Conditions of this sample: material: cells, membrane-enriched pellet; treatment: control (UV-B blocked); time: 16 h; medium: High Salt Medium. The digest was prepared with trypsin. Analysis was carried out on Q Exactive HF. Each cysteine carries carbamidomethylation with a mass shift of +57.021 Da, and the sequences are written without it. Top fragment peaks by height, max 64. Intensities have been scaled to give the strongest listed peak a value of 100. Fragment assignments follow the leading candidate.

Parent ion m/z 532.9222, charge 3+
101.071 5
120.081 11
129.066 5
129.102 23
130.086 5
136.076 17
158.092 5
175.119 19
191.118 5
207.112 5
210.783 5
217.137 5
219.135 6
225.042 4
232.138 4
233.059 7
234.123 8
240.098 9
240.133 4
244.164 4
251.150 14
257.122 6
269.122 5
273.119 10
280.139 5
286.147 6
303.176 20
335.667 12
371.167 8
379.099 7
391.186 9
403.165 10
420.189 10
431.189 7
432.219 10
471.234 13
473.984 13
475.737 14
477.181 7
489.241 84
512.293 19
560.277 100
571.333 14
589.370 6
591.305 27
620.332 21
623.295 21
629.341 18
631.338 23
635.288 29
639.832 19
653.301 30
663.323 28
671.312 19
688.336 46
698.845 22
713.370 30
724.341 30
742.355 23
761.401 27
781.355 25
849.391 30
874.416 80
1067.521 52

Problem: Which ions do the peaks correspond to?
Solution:
101.07	imm(Q)
129.07	int. AG
158.09	y1-NH3
175.12	y1
232.14	y2
251.15	b2
257.12	int. QQ
286.15	y3-NH3
303.18	y3
335.67	y7-H2O(2+)
391.19	b7(2+)
432.22	y4
471.23	y5-H2O
489.24	y5
560.28	y6
635.29	b5-H2O
653.30	b5
671.31	y7-NH3
688.34	y7
724.34	b6
781.36	b7

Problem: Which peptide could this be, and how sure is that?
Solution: LHWDTAGQQAGEAGR, firm

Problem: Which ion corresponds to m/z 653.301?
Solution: m/z 653.301 = b5; the first 5 residues (LHWDT), charge 1+.

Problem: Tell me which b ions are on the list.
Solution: b2, b5, b6 and b7.